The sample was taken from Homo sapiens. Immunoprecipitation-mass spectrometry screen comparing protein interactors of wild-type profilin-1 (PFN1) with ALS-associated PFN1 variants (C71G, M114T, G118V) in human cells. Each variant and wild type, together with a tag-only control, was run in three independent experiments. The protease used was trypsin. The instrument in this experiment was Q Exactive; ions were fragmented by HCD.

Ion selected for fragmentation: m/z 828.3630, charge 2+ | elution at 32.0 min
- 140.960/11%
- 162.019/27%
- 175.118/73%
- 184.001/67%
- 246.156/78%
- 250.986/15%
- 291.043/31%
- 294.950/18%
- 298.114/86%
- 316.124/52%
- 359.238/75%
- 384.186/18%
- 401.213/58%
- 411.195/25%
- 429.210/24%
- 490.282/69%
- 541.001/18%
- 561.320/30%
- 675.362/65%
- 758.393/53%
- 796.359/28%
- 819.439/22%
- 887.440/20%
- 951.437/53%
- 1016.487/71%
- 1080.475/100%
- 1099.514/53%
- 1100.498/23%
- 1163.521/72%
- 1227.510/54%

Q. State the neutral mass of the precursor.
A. It is 1654.711 Da, since (m/z − 1.00728) × 2 gives that value.

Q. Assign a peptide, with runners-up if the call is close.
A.
* SGGGGLM(ox)EEM(ox)NAMLAR (0.99)

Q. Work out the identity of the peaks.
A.
175.118 → y1
246.156 → y2
298.114 → b5-H2O
316.124 → b5
359.238 → y3
401.213 → a6
411.195 → b6-H2O
429.210 → b6
490.282 → y4
561.320 → y5
675.362 → y6
758.393 → y7-CH4SO
796.359 → prec-CH4SO++
887.440 → y8-CH4SO
951.437 → y8
1016.487 → y9-CH4SO
1080.475 → y9
1163.521 → y10-CH4SO
1227.510 → y10

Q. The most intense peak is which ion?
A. You are looking at y9 at m/z 1080.475, which corresponds to the last 9 residues (EEMNAMLAR), charge 1+.

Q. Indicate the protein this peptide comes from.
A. Vasodilator-stimulated phosphoprotein (VASP, P50552), residues 258 to 273.

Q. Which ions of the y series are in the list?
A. y1, y2, y3, y4, y5, y6, y8, y9 and y10.